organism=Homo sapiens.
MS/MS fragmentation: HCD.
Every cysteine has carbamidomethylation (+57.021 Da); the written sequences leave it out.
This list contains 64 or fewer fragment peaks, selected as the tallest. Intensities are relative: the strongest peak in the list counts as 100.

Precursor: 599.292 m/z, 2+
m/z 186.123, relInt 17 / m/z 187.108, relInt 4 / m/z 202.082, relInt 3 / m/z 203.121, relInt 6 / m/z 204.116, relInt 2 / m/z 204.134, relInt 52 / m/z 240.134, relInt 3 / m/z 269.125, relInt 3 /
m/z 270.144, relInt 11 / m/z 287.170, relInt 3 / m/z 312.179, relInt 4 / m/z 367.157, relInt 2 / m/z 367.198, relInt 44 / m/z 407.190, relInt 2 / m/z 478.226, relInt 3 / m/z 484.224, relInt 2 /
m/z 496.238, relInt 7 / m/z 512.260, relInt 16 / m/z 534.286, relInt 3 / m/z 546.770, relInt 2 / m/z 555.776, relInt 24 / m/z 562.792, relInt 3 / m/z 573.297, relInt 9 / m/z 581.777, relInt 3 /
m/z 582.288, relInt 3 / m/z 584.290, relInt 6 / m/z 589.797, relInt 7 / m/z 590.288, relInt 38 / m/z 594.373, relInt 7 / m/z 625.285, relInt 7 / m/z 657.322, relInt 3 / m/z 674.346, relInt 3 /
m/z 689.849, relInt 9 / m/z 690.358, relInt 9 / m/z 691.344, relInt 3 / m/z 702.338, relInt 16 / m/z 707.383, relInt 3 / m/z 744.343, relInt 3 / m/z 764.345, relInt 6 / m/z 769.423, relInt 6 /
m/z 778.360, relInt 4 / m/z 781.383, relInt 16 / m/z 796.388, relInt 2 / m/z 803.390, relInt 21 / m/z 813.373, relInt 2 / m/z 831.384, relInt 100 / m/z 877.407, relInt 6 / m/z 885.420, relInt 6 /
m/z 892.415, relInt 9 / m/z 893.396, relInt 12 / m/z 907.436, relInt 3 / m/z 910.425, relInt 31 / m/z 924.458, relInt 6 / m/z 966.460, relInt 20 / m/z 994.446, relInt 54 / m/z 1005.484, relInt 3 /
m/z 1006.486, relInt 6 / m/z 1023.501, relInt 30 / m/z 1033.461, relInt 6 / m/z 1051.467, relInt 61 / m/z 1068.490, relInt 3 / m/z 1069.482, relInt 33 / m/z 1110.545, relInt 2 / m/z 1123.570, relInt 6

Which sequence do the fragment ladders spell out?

The 2+ precursor at m/z 599.292 corresponds to a neutral mass of 1196.569 Da.

The y ladder begins at 19.018 (water plus a proton) and is read from the C-terminus:
y2 204.134: +185.116 = possibly G + K
y3 367.198: +163.064 = Y
y4 496.238: +129.040 = E
y5 625.285: +129.047 = E
y6 781.383: +156.098 = R
y7 910.425: +129.042 = E
y8 1023.501: +113.076 = L/I
y9 1110.545: +87.044 = S
From the last y ion up to MH+: 87.03 = S

b-ion series, N-terminus onward, starting at 1.007 (a proton):
b ion 573.297: +572.290 = a stretch that the mass alone does not identify
b ion 702.338: +129.041 = E
b ion 831.384: +129.046 = E
b ion 994.446: +163.062 = Y
b ion 1051.467: +57.021 = G
What is left from the last b ion to MH+ less water: 128.10 = K

Spectrum assigned to SSIEREEYGK (calc. 1196.567 Da). Note that the steps do not separate L from I.

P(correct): 99%
Peak assignments: 186.123 -> y2-H2O, 187.108 -> y2-NH3, 204.134 -> y2, 270.144 -> b3-H2O, 367.198 -> y3, 407.190 -> b7-H2O^2+, 478.226 -> y4-H2O, 496.238 -> y4, 512.260 -> y8^2+, 546.770 -> y9-H2O^2+, 555.776 -> y9^2+, 573.297 -> b5, 590.288 -> parent-H2O^2+, 625.285 -> y5, 674.346 -> a6, 702.338 -> b6, 764.345 -> y6-NH3, 781.383 -> y6, 803.390 -> a7, 813.373 -> b7-H2O, 831.384 -> b7, 892.415 -> y7-H2O, 893.396 -> y7-NH3, 910.425 -> y7, 994.446 -> b8, 1006.486 -> y8-NH3, 1023.501 -> y8, 1033.461 -> b9-H2O, 1051.467 -> b9, 1110.545 -> y9